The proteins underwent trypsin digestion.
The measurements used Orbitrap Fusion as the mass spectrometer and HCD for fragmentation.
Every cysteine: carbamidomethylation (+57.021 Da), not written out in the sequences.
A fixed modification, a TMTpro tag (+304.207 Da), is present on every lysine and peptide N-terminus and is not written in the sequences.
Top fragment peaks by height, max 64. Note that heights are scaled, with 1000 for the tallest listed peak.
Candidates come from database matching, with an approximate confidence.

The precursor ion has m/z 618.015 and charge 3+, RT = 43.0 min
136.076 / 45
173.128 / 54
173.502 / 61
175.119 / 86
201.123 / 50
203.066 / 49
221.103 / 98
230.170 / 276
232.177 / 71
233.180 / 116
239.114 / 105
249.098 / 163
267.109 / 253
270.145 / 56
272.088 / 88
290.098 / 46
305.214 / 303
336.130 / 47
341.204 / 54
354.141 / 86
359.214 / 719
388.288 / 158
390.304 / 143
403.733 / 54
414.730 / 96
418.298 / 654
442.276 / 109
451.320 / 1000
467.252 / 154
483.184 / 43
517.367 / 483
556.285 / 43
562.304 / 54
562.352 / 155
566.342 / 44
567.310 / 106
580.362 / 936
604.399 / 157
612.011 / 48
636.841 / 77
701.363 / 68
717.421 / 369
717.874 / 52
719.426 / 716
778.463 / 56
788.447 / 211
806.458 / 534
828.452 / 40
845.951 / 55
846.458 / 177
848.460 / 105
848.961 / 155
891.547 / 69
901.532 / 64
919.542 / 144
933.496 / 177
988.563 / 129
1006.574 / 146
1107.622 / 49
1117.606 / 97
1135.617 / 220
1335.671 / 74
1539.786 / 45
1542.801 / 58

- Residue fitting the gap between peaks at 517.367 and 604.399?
  Spacing 87.032 -> serine (S), residue mass 87.032.

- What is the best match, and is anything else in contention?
  LVSDSLSEHEK (0.99)

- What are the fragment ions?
  173.128 -> internal SL-CO, 201.123 -> internal SL, 203.066 -> internal SD, 239.114 -> internal EH-CO, 249.098 -> internal EH-H2O, 267.109 -> internal EH, 272.088 -> internal SDS-H2O, 290.098 -> internal SDS, 305.214 -> whole tag, 336.130 -> internal SEH-H2O, 354.141 -> internal SEH, 359.214 -> y3 2+, 390.304 -> a1, 414.730 -> y4-H2O 2+, 418.298 -> b1, 451.320 -> y1, 467.252 -> y5 2+, 483.184 -> internal SEHE, 517.367 -> b2, 562.352 -> y2-H2O, 567.310 -> y7 2+, 580.362 -> y2, 604.399 -> b3, 612.011 -> parent-H2O 3+, 636.841 -> b9 2+, 701.363 -> b10 2+, 717.421 -> y3, 717.874 -> y10 2+, 719.426 -> b4, 778.463 -> a5, 788.447 -> b5-H2O, 806.458 -> b5, 828.452 -> y4-H2O, 846.458 -> y4, 891.547 -> a6, 901.532 -> b6-H2O, 919.542 -> b6, 933.496 -> y5, 988.563 -> b7-H2O, 1006.574 -> b7, 1107.622 -> a8, 1117.606 -> b8-H2O, 1135.617 -> b8, 1335.671 -> y9

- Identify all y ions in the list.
  y1, y2, y3, y4, y5, y7, y9 and y10.

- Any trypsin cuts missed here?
  Zero missed sites.

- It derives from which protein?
  Zinc finger RNA-binding protein (Zfr, Q562A2), residues 756 to 766.